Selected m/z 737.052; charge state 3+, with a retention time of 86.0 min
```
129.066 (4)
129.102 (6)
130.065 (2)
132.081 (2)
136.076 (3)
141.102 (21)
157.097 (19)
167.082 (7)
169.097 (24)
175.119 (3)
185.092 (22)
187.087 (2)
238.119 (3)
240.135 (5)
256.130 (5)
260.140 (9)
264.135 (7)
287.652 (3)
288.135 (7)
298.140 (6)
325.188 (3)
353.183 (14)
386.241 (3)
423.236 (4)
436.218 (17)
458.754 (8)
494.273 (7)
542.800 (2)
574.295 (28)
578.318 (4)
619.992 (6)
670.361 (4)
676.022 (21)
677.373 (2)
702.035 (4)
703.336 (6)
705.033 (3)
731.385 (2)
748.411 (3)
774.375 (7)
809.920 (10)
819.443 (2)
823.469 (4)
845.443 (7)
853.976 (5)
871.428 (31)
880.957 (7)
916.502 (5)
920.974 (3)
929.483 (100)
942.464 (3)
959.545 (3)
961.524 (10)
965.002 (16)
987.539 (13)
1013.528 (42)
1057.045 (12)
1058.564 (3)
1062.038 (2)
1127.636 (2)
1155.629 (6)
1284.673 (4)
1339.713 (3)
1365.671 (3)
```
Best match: TWSQGTSPLTAGAKPTAPAPAAK (confidence 60%)
Precursor neutral mass: 2208.134 Da
Peak identities:
129.102	y1-H2O
260.140	a2
288.135	b2
386.241	y4
731.385	precursor-NH3^3+
823.469	y9
853.976	y19^2+
961.524	y21^2+

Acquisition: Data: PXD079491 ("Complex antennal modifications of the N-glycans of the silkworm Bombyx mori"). Taxon: Bombyx mori. The study characterises the N-glycome and N-glycoproteome of the silkworm Bombyx mori larvae and pupae, including virus-susceptible and virus-resistant strains, and finds glucuronylated and phosphorylcholine-modified glycans. The deposited run is a HILIC-enriched tryptic glycopeptide sample used to identify which proteins carry these glycans. Sample conditions: extract: HILIC glycopeptide enrichment, trypsin in-solution digest. Proteolysis: trypsin. Peptides were fragmented with HCD and the spectra were recorded on Q Exactive HF.